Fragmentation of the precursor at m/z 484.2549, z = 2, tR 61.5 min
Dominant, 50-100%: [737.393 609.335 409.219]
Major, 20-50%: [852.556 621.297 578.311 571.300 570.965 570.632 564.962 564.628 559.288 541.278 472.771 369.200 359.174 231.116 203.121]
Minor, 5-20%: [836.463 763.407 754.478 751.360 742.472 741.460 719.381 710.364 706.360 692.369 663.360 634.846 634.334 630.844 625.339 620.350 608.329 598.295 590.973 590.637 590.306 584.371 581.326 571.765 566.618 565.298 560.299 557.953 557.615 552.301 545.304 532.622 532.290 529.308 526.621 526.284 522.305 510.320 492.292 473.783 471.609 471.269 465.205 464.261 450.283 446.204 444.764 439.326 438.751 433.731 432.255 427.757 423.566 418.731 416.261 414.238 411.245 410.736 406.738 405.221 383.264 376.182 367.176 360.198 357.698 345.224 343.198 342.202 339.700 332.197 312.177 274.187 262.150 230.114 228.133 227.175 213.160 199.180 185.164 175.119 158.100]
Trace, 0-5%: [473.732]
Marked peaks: 175.119 = y1 +R; 262.150 = y2 +S; 409.219 = y3 +F; 522.305 = y4 +I; 609.335 = y5 +S; 737.393 = y6 +Q; 369.200 = y6(2+); 836.463 = y7 +V; 418.731 = y7(2+); 231.116 = b2 +MV; 359.174 = b3 +Q; 446.204 = b4 +S; 559.288 = b5 +I; 706.360 = b6 +F; 719.381 = y6-18; 360.198 = y6-18(2+); 541.278 = b5-18; 203.121 = a2
Leading candidate: MVQSIFSR
Reliability: 99%
Molecular formula: C42H70N12O12S
Calculated monoisotopic mass: 966.4957 Da
Bonds covered: 7 of 7
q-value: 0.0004

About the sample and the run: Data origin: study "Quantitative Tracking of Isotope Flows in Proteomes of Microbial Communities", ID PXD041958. Recorded for this sample: organism: acid mine drainage microbial community; material: biofilm; time: time point 0; setting: laboratory bioreactor, 40 °C, aerobic. Protease used: trypsin. Instrument: LTQ Orbitrap Velos (fragmentation by CID).